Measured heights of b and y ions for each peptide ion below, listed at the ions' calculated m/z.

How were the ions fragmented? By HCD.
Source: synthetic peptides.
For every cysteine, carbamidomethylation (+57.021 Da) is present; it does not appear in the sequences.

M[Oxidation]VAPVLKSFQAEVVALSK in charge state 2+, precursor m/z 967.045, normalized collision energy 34
147.113   16.0 [y1]; 234.145   41.0 [y2]; 247.111   74.0 [b2]; 318.148   100.0 [b3]; 347.229   18.0 [y3]; 418.266   40.0 [y4];
514.269   12.0 [b5]; 517.334   14.0 [y5]; 559.307   5.0 [b10^2]; 616.403   6.0 [y6]; 627.353   16.0 [b6]; 653.872   4.0 [y12^2];
659.347   29.0 [b12^2]; 708.881   14.0 [b13^2]; 710.414   13.0 [y13^2]; 745.445   5.0 [y7]; 808.475   28.0 [y15^2]; 816.483   9.0 [y8];
843.993   15.0 [y16^2]; 944.541   7.0 [y9]; 1091.609   11.0 [y10]; 1178.642   37.0 [y11]; 1306.737   16.0 [y12]; 1416.755   4.0 [b13];
1419.821   13.0 [y13]; 1515.824   4.0 [b14]; 1615.942   20.0 [y15]

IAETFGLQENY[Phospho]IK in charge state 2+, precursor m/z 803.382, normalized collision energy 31
147.113   8.0 [y1]; 185.128   54.0 [b2]; 260.197   9.0 [y2]; 314.171   19.0 [b3]; 415.219   12.0 [b4]; 494.231   2.0 [y7^2];
503.227   13.0 [y3]; 562.287   3.0 [b5]; 596.276   9.0 [y9^2]; 617.269   26.0 [y4]; 619.309   5.0 [b6]; 646.800   5.0 [y10^2];
732.393   1.0 [b7]; 746.312   19.0 [y5]; 874.371   6.0 [y6]; 987.455   22.0 [y7]; 1044.476   100.0 [y8]; 1191.545   47.0 [y9];
1292.592   30.0 [y10]; 1421.635   6.0 [y11]; 1492.672   6.0 [y12]

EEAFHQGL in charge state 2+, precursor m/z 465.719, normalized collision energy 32
132.102   53.0 [y1]; 189.123   28.0 [y2]; 259.092   25.0 [b2]; 317.182   35.0 [y3]; 336.677   15.0 [y6^2]; 454.241   100.0 [y4];
601.309   52.0 [y5]; 672.346   83.0 [y6]; 801.389   7.0 [y7]

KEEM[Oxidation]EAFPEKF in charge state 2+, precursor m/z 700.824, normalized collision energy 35
166.086   12.9 [y1]; 258.145   19.4 [b2]; 294.181   100.0 [y2]; 332.136   3.2 [b5^2]; 367.655   6.5 [b6^2]; 387.187   9.7 [b3];
423.224   9.7 [y3]; 520.277   64.5 [y4]; 663.265   9.7 [b5]; 667.345   9.7 [y5]; 734.303   22.6 [b6]; 881.371   45.2 [b7];
1107.466   12.9 [b9]

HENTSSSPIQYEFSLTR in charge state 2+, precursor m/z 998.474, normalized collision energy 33
175.119   17.0 [y1]; 267.109   100.0 [b2]; 276.167   6.0 [y2]; 381.152   15.0 [b3]; 389.251   6.0 [y3]; 476.283   10.0 [y4];
482.199   10.0 [b4]; 541.249   3.0 [b10^2]; 569.231   6.0 [b5]; 623.351   22.0 [y5]; 656.263   7.0 [b6]; 743.295   12.0 [b7];
752.394   18.0 [y6]; 915.457   28.0 [y7]; 953.432   5.0 [b9]; 1043.516   21.0 [y8]; 1081.491   5.0 [b10]; 1156.600   8.0 [y9];
1244.554   3.0 [b11]; 1253.652   81.0 [y10]; 1340.684   29.0 [y11]; 1373.597   5.0 [b12]; 1427.717   36.0 [y12]; 1514.749   34.0 [y13];
1520.665   3.0 [b13]; 1615.796   19.0 [y14]; 1729.839   47.0 [y15]; 1858.882   17.0 [y16]

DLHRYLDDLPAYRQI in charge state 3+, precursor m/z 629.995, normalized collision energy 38
132.102   2.0 [y1]; 229.118   4.0 [b2]; 260.160   2.0 [y2]; 261.643   5.0 [b4^2]; 343.174   18.0 [b5^2]; 366.177   8.0 [b3];
374.211   25.0 [y6^2]; 399.716   8.0 [b6^2]; 416.262   5.0 [y3]; 457.230   27.0 [b7^2]; 488.267   12.0 [y8^2]; 514.743   50.0 [b8^2];
522.278   11.0 [b4]; 571.285   3.0 [b9^2]; 579.325   26.0 [y4]; 650.362   47.0 [y5]; 685.342   11.0 [b5]; 747.415   100.0 [y6];
761.904   2.0 [y12^2]; 798.426   4.0 [b6]; 830.434   4.0 [y13^2]; 860.499   6.0 [y7]; 913.453   19.0 [b7]; 975.526   3.0 [y8];
1028.480   52.0 [b8]; 1090.553   2.0 [y9]; 1141.564   4.0 [b9]

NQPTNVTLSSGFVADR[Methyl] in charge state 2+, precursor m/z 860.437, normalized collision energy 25
189.135   4.0 [y1]; 243.109   24.0 [b2]; 340.162   2.0 [b3]; 375.199   4.0 [y3]; 441.209   1.0 [b4]; 474.267   3.0 [y4];
555.252   2.0 [b5]; 621.336   2.0 [y5]; 654.321   14.0 [b6]; 678.357   8.0 [y6]; 739.386   100.0 [y14^2]; 755.368   2.0 [b7];
765.389   10.0 [y7]; 803.415   2.0 [y15^2]; 852.421   28.0 [y8]; 868.452   3.0 [b8]; 965.505   13.0 [y9]; 1066.553   50.0 [y10];
1165.621   9.0 [y11]; 1279.664   8.0 [y12]; 1380.712   3.0 [y13]; 1477.765   40.0 [y14]

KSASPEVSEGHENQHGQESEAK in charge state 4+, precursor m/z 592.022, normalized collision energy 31
147.113   17.6 [y1]; 216.134   4.1 [b2]; 218.150   50.0 [y2]; 300.653   2.7 [b6^2]; 347.193   2.7 [y3]; 374.203   9.5 [b4];
434.225   9.5 [y4]; 443.207   6.8 [y8^2]; 465.208   10.8 [y12^3]; 471.256   4.1 [b5]; 484.215   14.9 [y13^3]; 486.735   1.4 [b10^2];
527.229   4.1 [y14^3]; 539.913   2.7 [b15^3]; 555.265   5.4 [b11^2]; 556.240   20.3 [y15^3]; 558.920   2.7 [b16^3]; 563.267   10.8 [y5];
564.257   8.1 [y10^2]; 589.263   9.5 [y16^3]; 600.299   44.6 [b6]; 601.607   2.7 [b17^3]; 619.786   8.1 [b12^2]; 628.779   13.5 [y11^2];
632.277   2.7 [y17^3]; 644.621   10.8 [b18^3]; 664.628   100.0 [y18^3]; 673.631   6.8 [b19^3]; 676.807   8.1 [b13^2]; 691.326   6.8 [y6];
693.638   35.1 [y19^3]; 697.308   23.0 [y12^2]; 699.367   16.2 [b7]; 716.646   20.3 [b20^3]; 717.318   24.3 [y20^3]; 725.819   41.9 [y13^2];
740.325   10.8 [b21^3]; 740.837   16.2 [b14^2]; 746.328   14.9 [y21^3]; 748.347   41.9 [y7]; 786.399   4.1 [b8]; 790.340   18.9 [y14^2];
809.366   2.7 [b15^2]; 833.856   77.1 [y15^2]; 837.877   1.4 [b16^2]; 883.390   35.1 [y16^2]; 885.406   9.5 [y8]; 901.906   2.7 [b17^2];
915.442   1.4 [b9]; 947.912   13.5 [y17^2]; 966.428   1.4 [b18^2]; 972.463   4.1 [b10]; 996.438   33.8 [y18^2]; 1009.944   2.7 [b19^2];
1013.465   1.4 [y9]; 1039.954   6.8 [y19^2]; 1127.508   4.1 [y10]; 1256.550   2.7 [y11]

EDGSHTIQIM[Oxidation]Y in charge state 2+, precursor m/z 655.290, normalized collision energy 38
182.081   28.7 [y1]; 245.077   5.7 [b2]; 302.098   1.1 [b3]; 329.117   60.9 [y2]; 370.664   2.3 [b7^2]; 389.130   1.1 [b4];
434.693   8.0 [b8^2]; 442.201   5.7 [y3]; 526.189   33.3 [b5]; 627.237   60.9 [b6]; 740.321   50.6 [b7]; 868.380   100.0 [b8];
981.464   19.5 [b9]

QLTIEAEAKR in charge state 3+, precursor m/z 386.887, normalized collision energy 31
175.119   48.0 [y1]; 187.629   23.0 [y3^2]; 287.669   26.0 [y5^2]; 303.214   17.0 [y2]; 352.190   23.0 [y6^2]; 374.251   56.0 [y3];
408.732   17.0 [y7^2]; 459.256   6.0 [y8^2]; 503.294   42.0 [y4]; 574.331   75.0 [y5]; 703.373   100.0 [y6]; 816.457   4.0 [y7]